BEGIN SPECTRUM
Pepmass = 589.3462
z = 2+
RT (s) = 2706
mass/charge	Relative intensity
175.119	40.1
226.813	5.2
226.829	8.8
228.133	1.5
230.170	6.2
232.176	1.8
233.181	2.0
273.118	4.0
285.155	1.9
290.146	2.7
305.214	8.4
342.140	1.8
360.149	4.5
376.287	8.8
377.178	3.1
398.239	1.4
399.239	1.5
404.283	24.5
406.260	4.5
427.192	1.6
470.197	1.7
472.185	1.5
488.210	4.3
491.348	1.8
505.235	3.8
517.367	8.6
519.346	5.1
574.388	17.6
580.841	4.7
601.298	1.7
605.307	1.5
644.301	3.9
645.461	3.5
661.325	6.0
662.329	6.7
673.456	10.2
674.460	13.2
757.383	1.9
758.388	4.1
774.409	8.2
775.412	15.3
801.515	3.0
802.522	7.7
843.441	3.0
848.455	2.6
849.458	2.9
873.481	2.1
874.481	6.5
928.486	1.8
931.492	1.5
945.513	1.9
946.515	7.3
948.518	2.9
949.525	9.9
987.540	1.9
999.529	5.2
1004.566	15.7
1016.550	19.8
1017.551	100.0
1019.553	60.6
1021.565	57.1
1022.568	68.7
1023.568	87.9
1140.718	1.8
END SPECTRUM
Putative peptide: (tmtpro)-VIGVQSDR [99%]
Modified residues: a TMTpro tag on the N-terminus | Calculated monoisotopic mass: 1176.6787 Da | Backbone bonds with an ion: 7 of 7 | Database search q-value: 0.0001 | Protein match: Threonine ammonia-lyase (ilvA, Q6MP14) | Position in protein: 199-206 | Organism: Bdellovibrio bacteriovorus | Neutral mass: 1176.678 Da | Order not fixed by the main ion series: none
Labelled peaks:
* 175.119 = y1+
* 290.146 = y2+
* 377.178 = y3+
* 505.235 = y4+
* 661.325 = y6+
* 774.409 = y7+
* 404.283 = b1+
* 517.367 = b2+
* 574.388 = b3+
* 673.456 = b4+
* 801.515 = b5+
* 273.118 = y2-NH3+
* 360.149 = y3-NH3+
* 488.210 = y4-NH3+
* 644.301 = y6-NH3+
* 757.383 = y7-NH3+
* 376.287 = a1+
* 645.461 = a4+
* 285.155 = int(GVQ)
* 398.239 = int(IGVQ)
* 305.214 = whole tag

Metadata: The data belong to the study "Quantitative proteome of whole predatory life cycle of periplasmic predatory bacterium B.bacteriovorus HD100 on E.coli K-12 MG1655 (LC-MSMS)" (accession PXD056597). Source species: Bdellovibrio bacteriovorus HD100. Sample details: strain: HD100 and K-12 MG1655; material: cell pellet; genotype: wild type; medium: Ca/HEPES buffer. Enzymatic digestion was performed using trypsin. Spectra from Orbitrap Fusion Lumos.